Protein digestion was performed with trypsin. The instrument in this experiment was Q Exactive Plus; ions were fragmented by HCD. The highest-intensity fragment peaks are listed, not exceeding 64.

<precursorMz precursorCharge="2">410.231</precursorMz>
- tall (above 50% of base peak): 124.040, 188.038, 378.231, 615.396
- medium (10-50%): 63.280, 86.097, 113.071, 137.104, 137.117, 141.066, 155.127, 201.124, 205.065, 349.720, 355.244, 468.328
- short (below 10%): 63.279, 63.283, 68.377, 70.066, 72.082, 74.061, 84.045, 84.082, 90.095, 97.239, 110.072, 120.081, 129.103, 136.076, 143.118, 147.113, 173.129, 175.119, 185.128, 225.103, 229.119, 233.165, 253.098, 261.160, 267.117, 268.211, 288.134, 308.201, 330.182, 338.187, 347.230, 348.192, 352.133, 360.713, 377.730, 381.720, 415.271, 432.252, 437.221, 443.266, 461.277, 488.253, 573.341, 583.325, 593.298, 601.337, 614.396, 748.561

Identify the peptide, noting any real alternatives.
GM(ox)FISIK(+8), probability 99%

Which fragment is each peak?
86.097 [imm. L/I] | 120.081 [imm. F] | 137.117 [y1-H2O] | 141.066 [b2-CH4SO] | 155.127 [y1] | 205.065 [b2] | 268.211 [y2] | 288.134 [b3-CH4SO] | 308.201 [y5(2+)] | 330.182 [FIS-H2O internal] | 348.192 [FIS internal] | 349.720 [y6-CH4SO(2+)] | 352.133 [b3] | 355.244 [y3] | 378.231 [prec-CH4SO(2+)] | 381.720 [y6(2+)] | 461.277 [FISI internal] | 468.328 [y4] | 488.253 [b5-CH4SO] | 601.337 [b6-CH4SO] | 615.396 [y5]

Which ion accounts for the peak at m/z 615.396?
The peak at m/z 615.396 is assigned to y5, which represents the last 5 residues (FISIK), charge 1+.

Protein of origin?
Malic enzyme (Men, Q9NIW2), residues 325 to 331; number of other genes with the same peptide: 8.

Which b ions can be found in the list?
b2 and b3.